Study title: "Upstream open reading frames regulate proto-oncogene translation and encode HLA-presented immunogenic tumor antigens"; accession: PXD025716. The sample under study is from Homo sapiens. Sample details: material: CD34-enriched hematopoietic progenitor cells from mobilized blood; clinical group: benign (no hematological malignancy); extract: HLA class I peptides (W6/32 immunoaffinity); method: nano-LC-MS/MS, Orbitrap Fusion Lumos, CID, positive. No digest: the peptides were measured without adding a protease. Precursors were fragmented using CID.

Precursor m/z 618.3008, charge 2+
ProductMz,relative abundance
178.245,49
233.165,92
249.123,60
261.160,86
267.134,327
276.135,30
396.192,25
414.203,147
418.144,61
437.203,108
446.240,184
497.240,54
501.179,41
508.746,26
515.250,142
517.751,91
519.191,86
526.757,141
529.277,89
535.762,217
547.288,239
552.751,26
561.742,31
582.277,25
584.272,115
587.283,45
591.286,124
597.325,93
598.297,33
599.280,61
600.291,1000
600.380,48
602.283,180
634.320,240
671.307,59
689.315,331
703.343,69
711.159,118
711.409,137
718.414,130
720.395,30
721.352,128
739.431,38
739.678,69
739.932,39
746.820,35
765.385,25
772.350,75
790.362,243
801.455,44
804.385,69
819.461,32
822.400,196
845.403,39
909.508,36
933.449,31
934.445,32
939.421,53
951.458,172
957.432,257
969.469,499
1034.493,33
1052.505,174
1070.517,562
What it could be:
* IFGQTSSTFTF (0.99)
Modified residues: none
Theoretical neutral mass: 1234.5870 Da
Share of listed intensity explained: 61%
Backbone bonds with an ion: 8 of 10
Order not fixed by the main ion series: I1-F2, G3-Q4
Marked peaks: 233.17 a2; 249.12 y2-H2O; 261.16 b2; 267.13 y2; 396.19 y3-H2O; 414.20 y3; 437.20 internal-STFT; 446.24 b4; 497.24 y4-H2O; 515.25 y4; 529.28 b5-H2O; 547.29 b5; 584.27 y5-H2O; 602.28 y5; 634.32 b6; 671.31 y6-H2O; 689.32 y6; 703.34 b7-H2O; 721.35 b7; 772.35 y7-H2O; 790.36 y7; 804.39 b8-H2O; 822.40 b8; 951.46 b9-H2O; 957.43 y9-H2O; 969.47 b9; 1052.51 b10-H2O; 1070.52 b10